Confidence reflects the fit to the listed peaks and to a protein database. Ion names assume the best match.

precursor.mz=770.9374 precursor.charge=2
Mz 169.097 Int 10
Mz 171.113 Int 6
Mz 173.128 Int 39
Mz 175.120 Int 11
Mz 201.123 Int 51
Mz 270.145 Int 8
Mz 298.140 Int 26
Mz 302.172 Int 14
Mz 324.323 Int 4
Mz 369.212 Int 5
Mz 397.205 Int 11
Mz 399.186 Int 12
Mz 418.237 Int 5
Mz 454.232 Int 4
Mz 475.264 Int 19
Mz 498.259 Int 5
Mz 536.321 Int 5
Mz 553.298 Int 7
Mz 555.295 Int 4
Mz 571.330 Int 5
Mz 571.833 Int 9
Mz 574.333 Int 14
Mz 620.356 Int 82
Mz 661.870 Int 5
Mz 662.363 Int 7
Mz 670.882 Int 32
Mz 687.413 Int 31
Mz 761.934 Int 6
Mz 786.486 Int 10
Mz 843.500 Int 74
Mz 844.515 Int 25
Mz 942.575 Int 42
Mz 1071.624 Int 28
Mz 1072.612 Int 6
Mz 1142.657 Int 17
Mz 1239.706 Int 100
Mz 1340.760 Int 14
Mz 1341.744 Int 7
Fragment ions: 1239.71 (y(12)); 620.36 (y(12)^2+); 843.50 (y(8)); 201.12 (b(2)); 942.58 (y(9)); 173.13 (a(2)); 670.88 (y(13)^2+); 687.41 (y(6)); 1071.62 (y(10)); 298.14 (internal PAE); 475.26 (y(4)); 1142.66 (y(11)); 574.33 (y(5)); 302.17 (b(3)); 1340.76 (y(13)); 399.19 (internal TPAE); 175.12 (y(1)); 786.49 (y(7)); 169.10 (internal PA); 571.83 (y(11)^2+); 270.15 (internal TPA); 553.30 (internal PAEVGV); 662.36 (y(13)-NH3^2+); 761.93 (parent-H2O^2+); 418.24 (y(3)); 661.87 (y(13)-H2O^2+); 454.23 (internal PAEVG)
Top hit: SITPAEVGVLVGKDR (very high, 99%)
PTMs: none; Elemental formula: C67H117N19O22; Calculated mass: 1539.8621 Da; Mass error: -1.2 ppm; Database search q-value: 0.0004; Taxon: Mus musculus; Precursor neutral mass: 1539.860 Da; Termini: one end was not made by the enzyme; Order not shown by the fragments: S1-I2, K13-D14

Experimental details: The biological material was derived from Mus musculus. Peptides were generated by digestion with trypsin. Instrument and fragmentation method: Orbitrap Exploris 480, HCD.